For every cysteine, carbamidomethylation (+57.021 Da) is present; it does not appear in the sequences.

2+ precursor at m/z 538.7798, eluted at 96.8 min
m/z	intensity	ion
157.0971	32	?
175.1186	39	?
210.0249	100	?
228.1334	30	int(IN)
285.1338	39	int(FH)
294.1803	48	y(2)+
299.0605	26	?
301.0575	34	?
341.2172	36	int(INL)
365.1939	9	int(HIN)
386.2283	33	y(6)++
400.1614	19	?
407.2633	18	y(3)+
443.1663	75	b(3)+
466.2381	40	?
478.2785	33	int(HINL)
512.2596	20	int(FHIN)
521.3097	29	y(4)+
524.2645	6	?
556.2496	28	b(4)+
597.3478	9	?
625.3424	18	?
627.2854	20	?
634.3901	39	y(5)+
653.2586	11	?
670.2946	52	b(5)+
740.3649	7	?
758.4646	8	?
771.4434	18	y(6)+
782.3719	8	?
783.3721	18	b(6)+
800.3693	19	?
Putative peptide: [+43.0058]-DFHINLFK
Confidence: fairly high, 85%
Other possibilities: none
Modified residues: carbamylation on the N-terminus; Chemical formula: C51H73N13O13; Theoretical neutral mass: 1075.5451 Da; Explained intensity: 57%; Bonds covered: 5 of 7; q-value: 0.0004; Neutral mass: 1075.545 Da; Residues whose order the peaks leave open: D1-F2, F7-K8

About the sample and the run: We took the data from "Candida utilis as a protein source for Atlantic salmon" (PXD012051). The sample material stems from Salmo salar. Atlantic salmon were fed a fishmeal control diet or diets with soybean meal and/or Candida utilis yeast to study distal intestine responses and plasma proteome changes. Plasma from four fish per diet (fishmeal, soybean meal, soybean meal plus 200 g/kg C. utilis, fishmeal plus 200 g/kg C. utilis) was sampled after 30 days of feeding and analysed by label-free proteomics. The sample: material: blood plasma. Protease for the digest: trypsin. Which instrument? Q Exactive.